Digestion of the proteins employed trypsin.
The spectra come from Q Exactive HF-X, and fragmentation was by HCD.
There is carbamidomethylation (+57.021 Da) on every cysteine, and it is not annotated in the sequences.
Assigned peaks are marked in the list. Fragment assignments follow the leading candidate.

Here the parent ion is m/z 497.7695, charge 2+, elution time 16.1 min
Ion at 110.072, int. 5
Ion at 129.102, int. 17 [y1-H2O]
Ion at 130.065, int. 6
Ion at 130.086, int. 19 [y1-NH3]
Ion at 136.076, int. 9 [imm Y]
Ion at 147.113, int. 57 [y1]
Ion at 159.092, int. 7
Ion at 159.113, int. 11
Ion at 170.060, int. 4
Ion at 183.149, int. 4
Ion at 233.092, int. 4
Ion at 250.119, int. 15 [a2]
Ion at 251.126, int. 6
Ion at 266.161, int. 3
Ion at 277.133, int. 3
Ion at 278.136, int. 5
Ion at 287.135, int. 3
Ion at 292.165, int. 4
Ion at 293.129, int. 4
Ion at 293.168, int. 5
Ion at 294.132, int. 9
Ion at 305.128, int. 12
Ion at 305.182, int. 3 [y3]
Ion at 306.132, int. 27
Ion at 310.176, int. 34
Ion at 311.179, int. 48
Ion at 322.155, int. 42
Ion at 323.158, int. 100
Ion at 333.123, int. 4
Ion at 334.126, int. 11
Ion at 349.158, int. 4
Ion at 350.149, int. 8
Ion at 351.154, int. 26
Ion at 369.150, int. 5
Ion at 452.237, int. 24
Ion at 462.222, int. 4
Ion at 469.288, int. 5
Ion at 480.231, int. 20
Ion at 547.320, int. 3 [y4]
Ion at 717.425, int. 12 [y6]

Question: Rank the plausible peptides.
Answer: NYGLK(+114.04)TGK [0.99]

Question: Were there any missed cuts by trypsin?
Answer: No site was missed.

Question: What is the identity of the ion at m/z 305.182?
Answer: m/z 305.182, ion y3, the last 3 residues (TGK), charge 1+.